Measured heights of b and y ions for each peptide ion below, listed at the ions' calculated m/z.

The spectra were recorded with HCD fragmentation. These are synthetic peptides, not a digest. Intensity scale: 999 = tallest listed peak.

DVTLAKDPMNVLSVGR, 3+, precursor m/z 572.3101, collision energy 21
  215.103=235 "b2"
  232.140=34 "y2"
  266.166=41 "y5(2+)"
  315.700=24 "y6(2+)"
  316.150=140 "b3"
  331.209=66 "y3"
  372.722=56 "y7(2+)"
  418.241=443 "y4"
  420.727=30 "b8(2+)"
  429.234=56 "b4"
  486.247=34 "b9(2+)"
  486.768=28 "y9(2+)"
  500.271=42 "b5"
  531.325=589 "y5"
  543.268=222 "b10(2+)"
  544.282=22 "y10(2+)"
  592.803=273 "b11(2+)"
  608.329=123 "y11(2+)"
  628.366=8 "b6"
  630.393=129 "y6"
  643.848=548 "y12(2+)"
  649.345=34 "b12(2+)"
  692.861=11 "b13(2+)"
  700.390=356 "y13(2+)"
  742.395=66 "b14(2+)"
  743.393=72 "b7"
  744.436=192 "y7"
  750.914=999 "y14(2+)"
  840.446=59 "b8"
  971.487=117 "b9"
  1085.530=146 "b10"
  1087.556=34 "y10"
  1184.598=57 "b11"

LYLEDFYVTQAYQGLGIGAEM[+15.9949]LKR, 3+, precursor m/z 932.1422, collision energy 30
  175.119=210 "y1"
  277.155=999 "b2"
  303.214=66 "y2"
  390.239=151 "b3"
  410.721=63 "y7(2+)"
  519.281=55 "b4"
  580.826=44 "y11(2+)"
  634.308=117 "b5"
  761.906=76 "y14(2+)"
  781.377=61 "b6"
  820.435=333 "y7"
  825.935=121 "y15(2+)"
  876.459=400 "y16(2+)"
  925.993=225 "y17(2+)"
  933.519=111 "y8"
  990.540=371 "y9"
  1007.525=406 "y18(2+)"
  1043.508=60 "b8"
  1081.059=173 "y19(2+)"
  1103.624=117 "y10"
  1138.573=291 "y20(2+)"
  1160.646=250 "y11"
  1203.094=286 "y21(2+)"
  1259.636=255 "y22(2+)"
  1288.704=144 "y12"
  1451.767=159 "y13"
  1522.805=118 "y14"
  1650.863=64 "y15"

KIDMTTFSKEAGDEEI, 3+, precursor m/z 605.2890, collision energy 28
  132.102=999 "y1"
  242.186=126 "b2"
  261.145=64 "y2"
  357.213=166 "b3"
  488.254=96 "b4"
  589.301=137 "b5"
  591.297=85 "b10(2+)"
  626.816=106 "b11(2+)"
  655.326=93 "b12(2+)"
  690.349=208 "b6"
  712.840=475 "b13(2+)"
  777.361=433 "b14(2+)"
  837.417=210 "b7"
  841.883=556 "b15(2+)"
  924.450=112 "b8"
  977.442=47 "y9"
  1181.587=28 "b10"
  1252.624=28 "b11"

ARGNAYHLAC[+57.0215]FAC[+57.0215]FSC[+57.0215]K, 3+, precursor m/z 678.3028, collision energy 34
  147.113=136 "y1"
  228.146=17 "b2"
  307.143=169 "y2"
  351.141=11 "y5(2+)"
  385.688=895 "b7(2+)"
  394.175=165 "y3"
  399.210=15 "b4"
  442.230=251 "b8(2+)"
  470.247=153 "b5"
  477.749=215 "b9(2+)"
  541.244=107 "y4"
  557.764=208 "b10(2+)"
  631.298=123 "b11(2+)"
  633.310=999 "b6"
  666.817=129 "b12(2+)"
  700.799=20 "y11(2+)"
  701.275=169 "y5"
  746.832=46 "b13(2+)"
  770.369=274 "b7"
  772.312=144 "y6"
  883.453=57 "b8"
  919.380=107 "y7"
  954.490=55 "b9"
  1079.411=163 "y8"
  1114.521=14 "b10"
  1150.448=231 "y9"
  1263.532=75 "y10"
  1332.627=14 "b12"

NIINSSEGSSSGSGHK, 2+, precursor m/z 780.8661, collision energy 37
  228.134=999 "b2"
  341.218=211 "b3"
  485.247=168 "y5"
  572.279=135 "y6"
  746.343=123 "y8"
  803.364=376 "y9"
  932.407=189 "y10"
  1019.439=165 "y11"
  1106.471=307 "y12"
  1220.514=482 "y13"
  1220.539=482 "b13"
  1333.598=227 "y14"

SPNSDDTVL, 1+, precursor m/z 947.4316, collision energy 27
  185.092=186 "b2"
  231.170=37 "y2"
  299.135=348 "b3"
  386.167=375 "b4"
  501.194=790 "b5"
  616.221=832 "b6"
  717.269=917 "b7"
  816.337=999 "b8"
  860.400=163 "y8"

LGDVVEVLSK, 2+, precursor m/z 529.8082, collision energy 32
  147.113=68 "y1"
  171.113=367 "b2"
  234.145=289 "y2"
  286.140=942 "b3"
  337.708=10 "y6(2+)"
  347.229=299 "y3"
  385.208=130 "b4"
  387.242=9 "y7(2+)"
  446.297=256 "y4"
  484.277=34 "b5"
  575.340=463 "y5"
  613.319=46 "b6"
  674.408=999 "y6"
  712.388=63 "b7"
  773.477=291 "y7"
  888.504=464 "y8"
  945.525=966 "y9"